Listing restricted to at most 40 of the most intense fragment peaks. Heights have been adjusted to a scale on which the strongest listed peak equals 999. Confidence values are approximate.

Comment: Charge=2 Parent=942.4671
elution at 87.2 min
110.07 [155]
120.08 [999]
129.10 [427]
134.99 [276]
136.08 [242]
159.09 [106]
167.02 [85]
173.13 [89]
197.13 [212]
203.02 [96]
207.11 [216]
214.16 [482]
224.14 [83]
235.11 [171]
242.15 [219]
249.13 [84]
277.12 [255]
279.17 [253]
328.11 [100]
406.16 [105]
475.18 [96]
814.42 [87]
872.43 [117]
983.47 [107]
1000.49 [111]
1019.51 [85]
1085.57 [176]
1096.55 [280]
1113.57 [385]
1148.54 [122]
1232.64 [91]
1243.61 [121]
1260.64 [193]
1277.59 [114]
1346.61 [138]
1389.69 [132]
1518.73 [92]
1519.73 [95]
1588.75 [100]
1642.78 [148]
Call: QLPFRGDEGIFEESFI
Chance of being right: 99%
Precursor error: +5.0 ppm
Cleavages seen: 8 of 15
Labelled peaks:
120.08: immonium F
207.11: internal-SF-28
214.16: a2
224.14: b2-18
235.11: internal-SF
242.15: b2
249.13: internal-FE-28
277.12: internal-FE
279.17: y2
406.16: internal-FEE
814.42: b7
983.47: b9-17
1000.49: b9
1085.57: a10
1096.55: b10-17
1113.57: b10
1232.64: a11
1243.61: b11-17
1260.64: b11
1389.69: b12
1518.73: b13
1519.73: b13+i
1588.75: b14-17
1642.78: y14

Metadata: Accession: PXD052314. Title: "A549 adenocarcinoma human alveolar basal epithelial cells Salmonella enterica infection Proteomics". Species listed for the study: Escherichia coli and Homo sapiens. Experimental condition: strain: A549; material: cells. The peptides were measured without protease digestion. Note that the data were acquired on Orbitrap Exploris 480 with HCD fragmentation.